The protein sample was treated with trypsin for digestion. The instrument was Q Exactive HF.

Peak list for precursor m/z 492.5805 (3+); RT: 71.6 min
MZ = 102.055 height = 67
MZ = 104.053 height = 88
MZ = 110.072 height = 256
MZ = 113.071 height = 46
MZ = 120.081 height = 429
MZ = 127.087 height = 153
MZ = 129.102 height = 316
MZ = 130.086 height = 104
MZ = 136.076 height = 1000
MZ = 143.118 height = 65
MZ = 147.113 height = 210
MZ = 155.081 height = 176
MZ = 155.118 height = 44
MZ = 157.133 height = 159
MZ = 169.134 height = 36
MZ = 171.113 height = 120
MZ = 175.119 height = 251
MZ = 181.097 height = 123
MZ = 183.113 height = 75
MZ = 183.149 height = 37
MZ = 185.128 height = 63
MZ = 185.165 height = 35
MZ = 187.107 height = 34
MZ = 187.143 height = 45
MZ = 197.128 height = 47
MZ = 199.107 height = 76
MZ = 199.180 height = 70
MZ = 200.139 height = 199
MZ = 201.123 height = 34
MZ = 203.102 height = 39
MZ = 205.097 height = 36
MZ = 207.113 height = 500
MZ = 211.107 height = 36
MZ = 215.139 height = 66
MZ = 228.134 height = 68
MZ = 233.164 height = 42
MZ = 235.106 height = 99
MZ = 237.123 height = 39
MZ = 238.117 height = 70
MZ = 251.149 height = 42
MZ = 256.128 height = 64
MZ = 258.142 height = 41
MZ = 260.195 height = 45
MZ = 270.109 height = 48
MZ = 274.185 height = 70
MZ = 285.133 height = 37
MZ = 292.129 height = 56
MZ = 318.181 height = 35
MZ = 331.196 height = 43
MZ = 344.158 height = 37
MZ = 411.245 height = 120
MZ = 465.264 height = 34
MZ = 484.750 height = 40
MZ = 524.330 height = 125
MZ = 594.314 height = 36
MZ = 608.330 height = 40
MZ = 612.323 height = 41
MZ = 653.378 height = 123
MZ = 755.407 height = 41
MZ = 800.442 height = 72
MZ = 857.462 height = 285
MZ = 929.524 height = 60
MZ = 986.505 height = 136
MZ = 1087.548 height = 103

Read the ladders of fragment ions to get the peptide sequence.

With a charge of 3+, the precursor at m/z 492.5805 amounts to 1474.720 Da as a neutral molecule.

For the y series, read from the C-terminus and start from water plus a proton (19.018):
y1 175.119: +156.101 = R
y2 274.185: +99.066 = V
y3 411.245: +137.060 = H
y4 524.330: +113.085 = L/I
y5 653.378: +129.048 = E
y6 800.442: +147.064 = F
y7 857.462: +57.020 = G
y8 986.505: +129.043 = E
y9 1087.548: +101.043 = T
What is left from the last y ion to MH+: 388.18 = an unresolved gap

b series | from N-terminus | start H+ (1.007):
b2 235.106: +234.099 = a gap, perhaps A + Y, or F + S, or H + P
b3 292.129: +57.023 = G

The complement of y 1087.548 lies 97.06 from b 292.129: P

What the steps support is (234.099 Da)GPTEGFELHVR; they leave the rest open. Mass does not tell L from I, so L stands for either.

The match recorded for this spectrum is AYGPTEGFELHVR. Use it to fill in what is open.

234.099: AY, 234.100 by calculation
Its calculated mass is 1474.720 Da, and the precursor gives 1474.720.

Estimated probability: 0.99
Assignments:
175.119 → y1 +R
274.185 → y2 +V
411.245 → y3 +H
524.330 → y4 +L
653.378 → y5 +E
800.442 → y6 +F
857.462 → y7 +G
986.505 → y8 +E
1087.548 → y9 +T
235.106 → b2 +AY
292.129 → b3 +G
318.181 → y5-18^2+
484.750 → y8-18^2+
207.113 → a2
127.087 → GP-28 internal
155.081 → GP internal
171.113 → PT-28 internal
181.097 → PT-18 internal
199.107 → PT internal
205.097 → GF internal
238.117 → GPT-18 internal
251.149 → LH internal
256.128 → GPT internal
102.055 → immonium E
110.072 → immonium H
120.081 → immonium F
136.076 → immonium Y